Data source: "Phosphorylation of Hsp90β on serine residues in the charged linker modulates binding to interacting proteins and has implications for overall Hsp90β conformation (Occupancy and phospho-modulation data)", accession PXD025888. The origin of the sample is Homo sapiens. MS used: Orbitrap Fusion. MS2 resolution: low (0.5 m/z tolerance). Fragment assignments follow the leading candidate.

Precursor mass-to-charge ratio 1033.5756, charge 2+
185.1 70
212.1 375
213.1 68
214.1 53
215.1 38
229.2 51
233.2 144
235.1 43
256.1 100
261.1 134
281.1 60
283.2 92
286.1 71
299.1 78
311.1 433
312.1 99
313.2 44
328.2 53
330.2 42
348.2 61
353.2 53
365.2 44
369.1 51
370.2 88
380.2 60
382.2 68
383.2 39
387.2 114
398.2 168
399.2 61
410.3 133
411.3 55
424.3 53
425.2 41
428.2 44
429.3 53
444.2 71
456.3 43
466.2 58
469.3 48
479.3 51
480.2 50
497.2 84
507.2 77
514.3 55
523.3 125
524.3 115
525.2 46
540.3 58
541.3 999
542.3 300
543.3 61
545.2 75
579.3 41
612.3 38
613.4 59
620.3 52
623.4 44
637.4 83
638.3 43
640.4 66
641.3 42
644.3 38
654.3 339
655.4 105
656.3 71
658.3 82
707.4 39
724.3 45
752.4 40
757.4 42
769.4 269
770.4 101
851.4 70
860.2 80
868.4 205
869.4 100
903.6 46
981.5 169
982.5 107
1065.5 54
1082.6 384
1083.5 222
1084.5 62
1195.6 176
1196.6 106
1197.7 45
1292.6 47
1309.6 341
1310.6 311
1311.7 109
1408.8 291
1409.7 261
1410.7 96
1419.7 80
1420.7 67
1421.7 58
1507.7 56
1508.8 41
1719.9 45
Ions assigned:
256.1	y(2)
387.2	y(3)
444.2	y(4)
541.3	y(5)
654.3	y(6)
769.4	y(7)
868.4	y(8)
981.5	y(9)
1082.6	y(10)
1195.6	y(11)
1309.6	y(12)
1408.8	y(13)
903.6	y(17)(2+)
261.1	b(2)
348.2	b(3)
658.3	b(6)
757.4	b(7)
369.1	y(3)-H2O
370.2	y(3)-NH3
637.4	y(6)-NH3
752.4	y(7)-NH3
1065.5	y(10)-NH3
1292.6	y(12)-NH3
330.2	b(3)-H2O
428.2	b(4)-NH3
640.4	b(6)-H2O
233.2	a(2)
542.3	y(5) 13C
638.3	y(6)-NH3 13C
655.4	y(6) 13C
770.4	y(7) 13C
869.4	y(8) 13C
982.5	y(9) 13C
1083.5	y(10) 13C
1196.6	y(11) 13C
1310.6	y(12) 13C
1409.7	y(13) 13C
Putative IDs:
1. IFSPNVVNLTLVDLPGMTK(+8.01) (prob. 99%)
Mods: a heavy SILAC label on K19
Formula: C88[13C]6H156N20[15N]2O27S
Calculated monoisotopic mass: 2065.1373 Da
Matched intensity: 57%
Protein match: Dynamin-1-like protein (DNM1L, O00429)
Position in protein: 134-152
Measured neutral mass: 2065.137 Da